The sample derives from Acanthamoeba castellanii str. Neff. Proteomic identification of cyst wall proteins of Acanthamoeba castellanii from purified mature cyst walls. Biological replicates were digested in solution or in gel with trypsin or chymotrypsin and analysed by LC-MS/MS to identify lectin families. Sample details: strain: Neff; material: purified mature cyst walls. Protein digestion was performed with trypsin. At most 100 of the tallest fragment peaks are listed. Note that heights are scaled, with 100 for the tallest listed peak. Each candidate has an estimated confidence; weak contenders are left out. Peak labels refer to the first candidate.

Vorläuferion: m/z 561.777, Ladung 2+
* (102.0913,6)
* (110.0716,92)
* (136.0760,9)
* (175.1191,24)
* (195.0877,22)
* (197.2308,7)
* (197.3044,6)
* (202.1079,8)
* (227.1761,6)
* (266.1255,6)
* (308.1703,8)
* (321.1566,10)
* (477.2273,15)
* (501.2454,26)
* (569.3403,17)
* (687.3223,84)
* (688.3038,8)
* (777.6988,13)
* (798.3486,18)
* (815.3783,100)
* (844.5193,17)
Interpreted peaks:
m/z 175.1191: y1
m/z 501.2454: y3
m/z 687.3223: y4
m/z 815.3783: y5
m/z 308.1703: b3
m/z 321.1566: y2-NH3
m/z 798.3486: y5-NH3
m/z 195.0877: internal GH
m/z 266.1255: internal HQ
m/z 110.0716: imm. H
m/z 136.0760: imm. Y
Matches:
- IGHQWYYR (0.95)
PTMs: none; Molecular formula: C54H71N15O12; Monoisotopic mass: 1121.5407 Da; Intensity explained: 80%; Backbone bonds with an ion: 4 of 7; Stretches of unproven order: I1-H3